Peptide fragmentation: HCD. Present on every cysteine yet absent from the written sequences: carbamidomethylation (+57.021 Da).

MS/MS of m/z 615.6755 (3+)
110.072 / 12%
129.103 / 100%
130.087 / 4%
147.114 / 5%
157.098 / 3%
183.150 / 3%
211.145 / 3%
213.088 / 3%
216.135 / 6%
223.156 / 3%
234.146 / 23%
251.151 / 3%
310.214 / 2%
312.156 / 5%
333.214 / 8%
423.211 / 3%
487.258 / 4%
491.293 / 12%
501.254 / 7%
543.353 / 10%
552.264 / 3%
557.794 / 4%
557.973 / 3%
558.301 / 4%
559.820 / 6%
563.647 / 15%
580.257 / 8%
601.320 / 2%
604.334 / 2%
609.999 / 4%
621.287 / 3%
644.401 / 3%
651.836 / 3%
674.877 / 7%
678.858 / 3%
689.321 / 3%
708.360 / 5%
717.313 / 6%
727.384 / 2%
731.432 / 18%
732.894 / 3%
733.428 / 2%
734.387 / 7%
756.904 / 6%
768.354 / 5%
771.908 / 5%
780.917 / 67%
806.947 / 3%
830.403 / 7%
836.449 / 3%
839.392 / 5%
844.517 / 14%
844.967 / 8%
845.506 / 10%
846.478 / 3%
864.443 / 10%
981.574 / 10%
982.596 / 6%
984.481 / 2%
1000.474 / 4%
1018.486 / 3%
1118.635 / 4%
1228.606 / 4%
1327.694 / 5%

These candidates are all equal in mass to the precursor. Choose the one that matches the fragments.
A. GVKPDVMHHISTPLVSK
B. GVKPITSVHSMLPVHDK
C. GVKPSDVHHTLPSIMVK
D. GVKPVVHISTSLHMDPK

GVKPDVMHHISTPLVSK (A). Matching the b and y ions to the spectrum gives 21 for A, 4 for B, 4 for C and 4 for D.

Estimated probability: 99%
Annotation:
* 110.072 = Imm-H
* 129.103 = a2
* 130.087 = y1-NH3
* 147.114 = y1
* 157.098 = b2
* 183.150 = PL-CO internal
* 211.145 = PL internal
* 213.088 = PD internal
* 216.135 = y2-H2O
* 223.156 = HI-CO internal
* 234.146 = y2
* 251.151 = HI internal
* 310.214 = PLV internal
* 312.156 = PDV internal
* 333.214 = y3
* 491.293 = y9++
* 501.254 = b9++
* 543.353 = y5
* 557.794 = b10++
* 558.301 = b10++ M+1
* 559.820 = y10++
* 563.647 = y15+++
* 580.257 = PDVMH internal
* 609.999 = prec-NH3+++
* 644.401 = y6
* 651.836 = b12++
* 674.877 = y12++
* 717.313 = PDVMHH internal
* 727.384 = b7
* 731.432 = y7
* 756.904 = b14++
* 771.908 = y14-H2O++
* 780.917 = y14++
* 836.449 = y15-NH3++
* 844.517 = y8
* 844.967 = y15++
* 864.443 = b8
* 981.574 = y9
* 984.481 = b9-NH3
* 1118.635 = y10